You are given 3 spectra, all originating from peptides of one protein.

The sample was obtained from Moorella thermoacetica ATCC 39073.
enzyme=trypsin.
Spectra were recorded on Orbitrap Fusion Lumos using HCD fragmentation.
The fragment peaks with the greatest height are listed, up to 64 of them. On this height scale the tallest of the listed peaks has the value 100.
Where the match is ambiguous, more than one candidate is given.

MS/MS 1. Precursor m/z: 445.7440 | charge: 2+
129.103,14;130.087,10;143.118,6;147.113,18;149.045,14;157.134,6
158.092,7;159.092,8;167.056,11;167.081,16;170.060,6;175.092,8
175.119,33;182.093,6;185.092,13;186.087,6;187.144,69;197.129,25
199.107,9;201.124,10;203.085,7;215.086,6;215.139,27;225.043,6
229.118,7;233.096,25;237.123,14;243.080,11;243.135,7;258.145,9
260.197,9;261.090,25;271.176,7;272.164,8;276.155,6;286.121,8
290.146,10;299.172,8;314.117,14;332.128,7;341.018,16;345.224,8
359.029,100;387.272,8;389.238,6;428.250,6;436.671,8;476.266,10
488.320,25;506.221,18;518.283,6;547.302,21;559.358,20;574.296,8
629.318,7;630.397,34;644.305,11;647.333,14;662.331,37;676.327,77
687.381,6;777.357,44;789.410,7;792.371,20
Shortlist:
1) EMAATVIR: 99%
Fragment assignments: y1 (175.12); y3 (387.27); y4 (488.32); y5 (559.36); y6 (630.40); b2 (261.09); b3 (332.13); y1-NH3 (158.09); y2-NH3 (271.18); b2-H2O (243.08); b3-H2O (314.12); a2 (233.10)
Likely also present: IDDAMAVR, 2+, precursor 445.72. Ions: b2 (229.12); y3 (345.22); y4 (476.27); y5 (547.30); y6 (662.33); y7 (777.36)

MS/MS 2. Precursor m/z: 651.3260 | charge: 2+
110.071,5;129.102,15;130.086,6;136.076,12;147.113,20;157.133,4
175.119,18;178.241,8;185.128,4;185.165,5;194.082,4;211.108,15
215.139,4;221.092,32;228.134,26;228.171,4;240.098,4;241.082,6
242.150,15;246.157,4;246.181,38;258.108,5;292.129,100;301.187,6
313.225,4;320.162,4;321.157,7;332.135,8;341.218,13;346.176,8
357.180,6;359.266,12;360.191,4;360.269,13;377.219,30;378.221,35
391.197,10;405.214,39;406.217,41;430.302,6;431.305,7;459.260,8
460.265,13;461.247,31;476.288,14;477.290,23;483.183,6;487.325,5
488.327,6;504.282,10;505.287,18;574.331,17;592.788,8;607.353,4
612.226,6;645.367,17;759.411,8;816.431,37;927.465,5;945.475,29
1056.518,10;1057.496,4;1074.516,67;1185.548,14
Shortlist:
1) VQEEGNAISQAR: 99%
Fragment assignments: y1 (175.12); y2 (246.16); y4 (461.25); y5 (574.33); y6 (645.37); y7 (759.41); y8 (816.43); y9 (945.48); y10 (1074.52); b2 (228.13); b3 (357.18); y9-H2O (927.47); y10-NH3 (1057.50); y11-NH3 (1185.55); y11-H2O(2+) (592.79); b2-NH3 (211.11)

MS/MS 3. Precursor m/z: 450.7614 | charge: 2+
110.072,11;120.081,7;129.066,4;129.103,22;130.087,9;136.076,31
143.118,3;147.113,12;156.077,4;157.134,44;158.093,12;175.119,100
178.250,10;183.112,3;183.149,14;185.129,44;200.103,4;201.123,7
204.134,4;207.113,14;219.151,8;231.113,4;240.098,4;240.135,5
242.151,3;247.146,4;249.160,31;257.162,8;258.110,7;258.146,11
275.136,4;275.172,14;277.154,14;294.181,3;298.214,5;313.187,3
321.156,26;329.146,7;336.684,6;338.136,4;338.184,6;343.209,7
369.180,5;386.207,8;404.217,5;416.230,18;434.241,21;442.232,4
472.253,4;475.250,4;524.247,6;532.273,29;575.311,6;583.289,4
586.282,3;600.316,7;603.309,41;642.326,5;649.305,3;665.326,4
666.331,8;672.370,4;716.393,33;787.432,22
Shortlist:
1) IALAGAEQK: 99%
Fragment assignments: y1 (147.11); y2 (275.17); y3 (404.22); y4 (475.25); y5 (532.27); y6 (603.31); y7 (716.39); y8 (787.43); b2 (185.13); b3 (298.21); y1-H2O (129.10); y1-NH3 (130.09); y2-H2O (257.16); y2-NH3 (258.15); y3-H2O (386.21); y6-NH3 (586.28); a2 (157.13); internal AGA (200.10); internal GAE-H2O (240.10); internal LAG (242.15); internal GAE (258.11); internal ALAG (313.19); internal AEQ (329.15)

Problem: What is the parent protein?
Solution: DNA topoisomerase I (Moth_0675, Q2RKN9).

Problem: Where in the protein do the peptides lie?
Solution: IALAGAEQK (304-312), VQEEGNAISQAR (313-324), EMAATVIR (440-447).

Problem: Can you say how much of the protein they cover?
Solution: The peptides include 29 of the 1041 residues of the protein (3%).